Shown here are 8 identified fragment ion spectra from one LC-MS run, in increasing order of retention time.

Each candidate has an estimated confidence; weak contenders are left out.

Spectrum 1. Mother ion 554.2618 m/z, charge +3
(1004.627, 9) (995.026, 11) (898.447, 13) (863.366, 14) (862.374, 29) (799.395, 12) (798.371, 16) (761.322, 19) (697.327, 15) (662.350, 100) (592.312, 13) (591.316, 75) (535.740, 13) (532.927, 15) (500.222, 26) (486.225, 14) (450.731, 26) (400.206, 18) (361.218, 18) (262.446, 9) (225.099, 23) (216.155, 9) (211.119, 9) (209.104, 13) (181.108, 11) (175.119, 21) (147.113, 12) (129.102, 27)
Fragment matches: 175.119: y1 +R, 361.218: y3 +VS, 591.316: y5 +TE, 662.350: y6 +A, 799.395: y7 +H, 400.206: y7^2+, 450.731: y8^2+ +T, 761.322: b6, 862.374: b7 +T, 500.222: b8^2+ +H, 535.740: b9^2+ +A, 697.327: b6-CH4SO, 798.371: b7-CH4SO, 532.927: precursor-CH4SO^3+, 181.108: HA-CO internal, 209.104: HA internal
Match: M(ox)RQEAETHATEVSR, highly likely, 90%
Mass error: +0.1 ppm

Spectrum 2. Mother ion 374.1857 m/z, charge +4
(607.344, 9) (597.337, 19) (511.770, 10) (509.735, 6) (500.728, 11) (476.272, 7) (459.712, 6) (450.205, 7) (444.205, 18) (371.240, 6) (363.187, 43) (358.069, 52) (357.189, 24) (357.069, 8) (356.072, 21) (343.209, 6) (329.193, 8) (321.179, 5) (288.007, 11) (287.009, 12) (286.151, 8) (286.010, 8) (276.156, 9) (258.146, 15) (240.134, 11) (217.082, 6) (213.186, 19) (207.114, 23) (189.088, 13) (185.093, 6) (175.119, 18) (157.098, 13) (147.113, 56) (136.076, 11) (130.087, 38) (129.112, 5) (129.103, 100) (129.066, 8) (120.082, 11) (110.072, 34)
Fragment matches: 147.113: y1 +K, 276.156: y2 +E, 363.187: y3 +S, 476.272: y4 +I, 129.066: b2 +AG, 509.735: b10^2+, 129.103: y1-H2O, 130.087: y1-NH3, 258.146: y2-H2O, 240.134: b3-NH3, 450.205: b9-H2O^2+, 500.728: b10-H2O^2+, 110.072: Imm-H, 136.076: Imm-Y
Match: AGKDYHTSGTISEK, highly likely, 90%
Mass error: -1.4 ppm

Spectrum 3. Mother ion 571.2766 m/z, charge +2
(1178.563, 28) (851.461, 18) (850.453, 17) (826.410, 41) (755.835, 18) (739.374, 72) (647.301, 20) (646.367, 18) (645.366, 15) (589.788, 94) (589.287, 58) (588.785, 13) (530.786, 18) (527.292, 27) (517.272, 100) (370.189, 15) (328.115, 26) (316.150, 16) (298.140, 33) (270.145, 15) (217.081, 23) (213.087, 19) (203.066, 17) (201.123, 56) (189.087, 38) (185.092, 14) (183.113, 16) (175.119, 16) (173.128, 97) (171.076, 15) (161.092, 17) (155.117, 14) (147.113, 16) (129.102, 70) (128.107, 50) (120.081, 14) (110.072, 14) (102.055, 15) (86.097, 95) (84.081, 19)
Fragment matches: 175.119: y1 +R, 527.292: y5, 739.374: y7 +PD, 370.189: y7^2+, 826.410: y8 +S, 203.066: b2 +DS, 316.150: b3 +L, 298.140: b3-H2O, 86.097: Imm-L/I
Match: DSLSPDTGPPR, almost certain, 99%
Mass error: -2.2 ppm

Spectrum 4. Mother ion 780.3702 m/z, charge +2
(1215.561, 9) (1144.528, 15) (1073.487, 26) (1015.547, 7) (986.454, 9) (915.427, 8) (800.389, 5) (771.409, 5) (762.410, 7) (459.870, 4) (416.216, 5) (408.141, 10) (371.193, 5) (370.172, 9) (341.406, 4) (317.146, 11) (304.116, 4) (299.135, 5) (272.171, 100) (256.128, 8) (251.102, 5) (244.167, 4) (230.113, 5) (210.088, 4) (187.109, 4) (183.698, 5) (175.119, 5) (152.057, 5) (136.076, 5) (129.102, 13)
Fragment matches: 175.119: y1 +R, 272.171: y2 +P, 800.389: y7, 915.427: y8 +D, 986.454: y9 +A, 1073.487: y10 +S, 1144.528: y11 +A, 1215.561: y12 +A, 187.109: b2 +VS, 416.216: b5 +SAA, 370.172: y3-NH3, 256.128: b3-H2O, 230.113: SAA internal, 317.146: SSAA internal
Match: VSSAAASADNADLDPR, almost certain, 99%
Mass error: +2.3 ppm

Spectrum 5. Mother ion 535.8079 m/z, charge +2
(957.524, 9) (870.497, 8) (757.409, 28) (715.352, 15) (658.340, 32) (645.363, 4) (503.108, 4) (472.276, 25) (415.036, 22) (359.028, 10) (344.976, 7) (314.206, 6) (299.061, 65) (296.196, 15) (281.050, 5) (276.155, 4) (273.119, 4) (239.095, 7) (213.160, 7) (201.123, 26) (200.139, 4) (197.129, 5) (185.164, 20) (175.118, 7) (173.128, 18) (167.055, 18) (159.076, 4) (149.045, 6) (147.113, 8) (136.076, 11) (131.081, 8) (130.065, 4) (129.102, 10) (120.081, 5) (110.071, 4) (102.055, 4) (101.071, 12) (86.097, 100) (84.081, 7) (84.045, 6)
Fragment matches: 147.113: y1 +K, 276.155: y2 +E, 472.276: y4 +PV, 658.340: y6 +GE, 757.409: y7 +V, 870.497: y8 +I, 957.524: y9 +S, 201.123: b2 +LS, 314.206: b3 +I, 129.102: y1-H2O, 296.196: b3-H2O, 173.128: a2, 185.164: IV-CO internal, 197.129: PV internal, 213.160: IV internal, 84.045: Imm-E-H2O, 84.081: Imm-K-NH3, 86.097: Imm-L/I, 102.055: Imm-E
Match: LSIVGEPVEK, almost certain, 99%
Mass error: -0.6 ppm

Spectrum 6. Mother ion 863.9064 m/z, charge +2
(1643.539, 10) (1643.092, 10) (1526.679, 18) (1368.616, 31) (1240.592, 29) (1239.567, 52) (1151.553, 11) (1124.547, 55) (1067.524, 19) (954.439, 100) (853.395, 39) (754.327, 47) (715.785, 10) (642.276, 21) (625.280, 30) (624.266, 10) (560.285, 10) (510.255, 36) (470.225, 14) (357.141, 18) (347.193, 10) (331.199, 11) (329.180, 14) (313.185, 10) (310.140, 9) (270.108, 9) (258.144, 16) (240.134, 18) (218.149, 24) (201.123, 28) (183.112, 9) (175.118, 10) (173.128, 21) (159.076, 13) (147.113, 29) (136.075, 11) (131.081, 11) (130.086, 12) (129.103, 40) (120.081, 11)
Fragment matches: 147.113: y1 +K, 218.149: y2 +A, 347.193: y3 +E, 510.255: y4 +Y, 625.280: y5 +D, 754.327: y6 +E, 853.395: y7 +V, 954.439: y8 +T, 1067.524: y9 +L, 1124.547: y10 +G, 1239.567: y11 +D, 1368.616: y12 +E, 1526.679: y14 +GT, 201.123: b2 +LS, 258.144: b3 +G, 129.103: y1-H2O, 130.086: y1-NH3, 329.180: y3-H2O, 183.112: b2-H2O, 240.134: b3-H2O, 470.225: b5-H2O, 642.276: b7-H2O, 173.128: a2, 131.081: GT-CO internal, 159.076: GT internal, 136.075: Imm-Y
Match: LSGTEDGLTVEDYEAK, almost certain, 99%
Mass error: +2.2 ppm

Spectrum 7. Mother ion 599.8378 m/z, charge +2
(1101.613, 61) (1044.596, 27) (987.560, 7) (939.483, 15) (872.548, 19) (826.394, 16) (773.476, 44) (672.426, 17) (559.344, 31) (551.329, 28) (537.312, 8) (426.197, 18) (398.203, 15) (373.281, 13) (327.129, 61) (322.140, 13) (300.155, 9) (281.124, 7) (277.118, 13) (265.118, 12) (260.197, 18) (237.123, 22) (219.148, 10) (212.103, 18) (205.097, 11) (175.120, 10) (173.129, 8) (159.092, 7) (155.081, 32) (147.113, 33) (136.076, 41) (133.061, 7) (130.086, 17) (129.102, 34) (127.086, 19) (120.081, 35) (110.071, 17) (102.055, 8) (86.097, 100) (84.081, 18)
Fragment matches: 147.113: y1 +K, 260.197: y2 +L, 373.281: y3 +L, 559.344: y5 +GE, 672.426: y6 +I, 773.476: y7 +T, 872.548: y8 +V, 1044.596: y10 +GD, 1101.613: y11 +G, 155.081: b2 +PG, 212.103: b3 +G, 327.129: b4 +D, 426.197: b5 +V, 826.394: b9, 939.483: b10 +L, 129.102: y1-H2O, 130.086: y1-NH3, 127.086: a2, 398.203: a5, 300.155: IGE internal, 84.081: Imm-K-NH3, 86.097: Imm-L/I, 102.055: Imm-E
Match: PGGDVTIGELLK, highly likely, 90%
Mass error: +0.5 ppm

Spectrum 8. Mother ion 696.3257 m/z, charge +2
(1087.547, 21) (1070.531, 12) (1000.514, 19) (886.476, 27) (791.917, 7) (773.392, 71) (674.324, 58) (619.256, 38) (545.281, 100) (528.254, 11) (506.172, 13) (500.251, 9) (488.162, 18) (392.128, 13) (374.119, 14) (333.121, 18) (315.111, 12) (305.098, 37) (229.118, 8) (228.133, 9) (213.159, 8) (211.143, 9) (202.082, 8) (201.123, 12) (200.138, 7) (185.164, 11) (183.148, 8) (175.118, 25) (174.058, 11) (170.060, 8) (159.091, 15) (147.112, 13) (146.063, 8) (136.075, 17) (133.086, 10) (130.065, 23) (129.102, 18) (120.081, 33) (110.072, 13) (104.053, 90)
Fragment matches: 175.118: y1 +R, 545.281: y4 +PSW, 674.324: y5 +E, 773.392: y6 +V, 886.476: y7 +L, 1000.514: y8 +N, 1087.547: y9 +S, 174.058: b1 +(ac)-M, 305.098: b2 +M, 392.128: b3 +S, 506.172: b4 +N, 619.256: b5 +L, 528.254: y4-NH3, 1070.531: y9-NH3, 374.119: b3-H2O, 488.162: b4-H2O, 146.063: a1, 185.164: LV-CO internal, 200.138: NL-CO internal, 201.123: VE-CO internal, 202.082: SN internal, 213.159: LV internal, 228.133: NL internal, 229.118: VE internal, 315.111: MSN-H2O internal, 333.121: MSN internal, 104.053: Imm-M, 159.091: Imm-W
Match: (ac)-MMSNLVEPSWR, almost certain, 99%
Mass error: -0.4 ppm

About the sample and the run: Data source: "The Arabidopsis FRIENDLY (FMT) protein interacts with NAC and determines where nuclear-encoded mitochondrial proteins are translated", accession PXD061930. Biological source: Arabidopsis thaliana. Conditions of this sample: material: seedlings; time: 8 days growth, 6 h biotin labelling; medium: liquid medium; extract: streptavidin-purified biotinylated proteins, on-bead trypsin digest. Enzymatic digestion was performed using trypsin. MS instrument: Q Exactive Plus.